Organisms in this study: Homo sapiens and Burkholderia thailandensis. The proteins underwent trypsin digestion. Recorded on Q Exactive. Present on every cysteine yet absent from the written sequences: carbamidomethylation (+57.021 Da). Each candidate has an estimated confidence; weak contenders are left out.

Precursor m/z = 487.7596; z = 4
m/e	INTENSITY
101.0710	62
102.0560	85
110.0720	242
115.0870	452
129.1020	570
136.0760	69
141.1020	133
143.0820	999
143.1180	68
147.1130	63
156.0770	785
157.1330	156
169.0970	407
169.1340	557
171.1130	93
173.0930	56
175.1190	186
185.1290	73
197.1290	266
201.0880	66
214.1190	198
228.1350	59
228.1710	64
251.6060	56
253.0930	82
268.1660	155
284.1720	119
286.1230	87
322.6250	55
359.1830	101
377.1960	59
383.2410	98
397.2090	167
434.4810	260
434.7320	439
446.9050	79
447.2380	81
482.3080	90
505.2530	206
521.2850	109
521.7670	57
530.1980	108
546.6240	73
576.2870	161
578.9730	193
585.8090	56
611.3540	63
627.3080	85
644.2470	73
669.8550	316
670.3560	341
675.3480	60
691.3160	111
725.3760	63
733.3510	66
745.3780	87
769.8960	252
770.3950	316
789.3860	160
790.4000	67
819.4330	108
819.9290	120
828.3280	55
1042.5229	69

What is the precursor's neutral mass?
By the relation M = (m/z − 1.00728) × 4, M is 1947.009 Da.

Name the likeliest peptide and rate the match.
AAAPVAEPAKDAGSTEVVKH
Conf.: firm
Competing matches: none found

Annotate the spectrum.
mz,ion
143.0820,b2
156.0770,y1
115.0870,a2
434.7320,y17⁴⁺ isotope
670.3560,y13²⁺ isotope
669.8550,y13²⁺
770.3950,y15²⁺ isotope
434.4810,y17⁴⁺
769.8960,y15²⁺
110.0720,immonium H
214.1190,b3
578.9730,y17³⁺
397.2090,PVAE internal
268.1660,APV internal
819.9290,y16²⁺ isotope
284.1720,y2
819.4330,y16²⁺
383.2410,y3
482.3080,y4
102.0560,immonium E
447.2380,y13³⁺ isotope
446.9050,y13³⁺
546.6240,y16³⁺
1042.5229,y10
611.3540,y5
725.3760,y14-H2O²⁺
521.7670,y10²⁺
585.8090,y11²⁺